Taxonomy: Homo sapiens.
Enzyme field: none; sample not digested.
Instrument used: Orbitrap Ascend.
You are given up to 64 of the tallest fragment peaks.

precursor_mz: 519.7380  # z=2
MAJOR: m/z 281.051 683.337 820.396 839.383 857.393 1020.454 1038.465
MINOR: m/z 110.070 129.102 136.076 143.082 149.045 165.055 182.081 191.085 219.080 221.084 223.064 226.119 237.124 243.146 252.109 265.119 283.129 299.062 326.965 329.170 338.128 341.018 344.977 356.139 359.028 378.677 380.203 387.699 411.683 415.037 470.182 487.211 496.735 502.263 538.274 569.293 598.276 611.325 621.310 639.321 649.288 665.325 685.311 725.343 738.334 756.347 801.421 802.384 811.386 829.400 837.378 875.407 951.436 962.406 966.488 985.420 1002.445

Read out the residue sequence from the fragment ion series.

The neutral mass calculated from the precursor m/z 519.7380 and charge 2+ is 1037.461 Da.

Beginning at water plus a proton (19.018), read the y ions from the C-terminus:
y1 182.081: +163.063 = Y
y2 283.129: +101.048 = T
y(n) 569.293: +286.164 = a stretch of undetermined residues
y(n) 683.337: +114.044 = N
y(n) 820.396: +137.059 = H
y(n) 951.436: +131.040 = M
Beyond the last y ion, up to the whole peptide (MH+): 87.03 = S

The b-ion series, read from the N-terminus, with a start of 1.007 (one proton):
b2 219.080: +218.073 = a gap that could be A + M(+15.99), or M + S
b3 356.139: +137.059 = H
b4 470.182: +114.043 = N
b5 598.276: +128.094 = K
b6 685.311: +87.035 = S
b7 756.347: +71.036 = A
b8 857.393: +101.046 = T
Delta mass, final b ion to full peptide (MH+ minus water): 163.07 = Y

Assigned peptide SMHNKSATY, theoretical mass 1037.460 Da.

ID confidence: very high, 99%
Fragment annotation: 182.081 = y1 | 283.129 = y2 | 569.293 = y5 | 683.337 = y6 | 820.396 = y7 | 951.436 = y8 | 219.080 = b2 | 356.139 = b3 | 470.182 = b4 | 598.276 = b5 | 685.311 = b6 | 756.347 = b7 | 378.677 = b7²⁺ | 857.393 = b8 | 265.119 = y2-H2O | 665.325 = y6-H2O | 802.384 = y7-H2O | 338.128 = b3-H2O | 738.334 = b7-H2O | 839.383 = b8-H2O | 191.085 = a2 | 829.400 = a8 | 1038.465 = parent | 243.146 = internal NK | 252.109 = internal HN | 380.203 = internal HNK | 110.070 = H immonium | 136.076 = Y immonium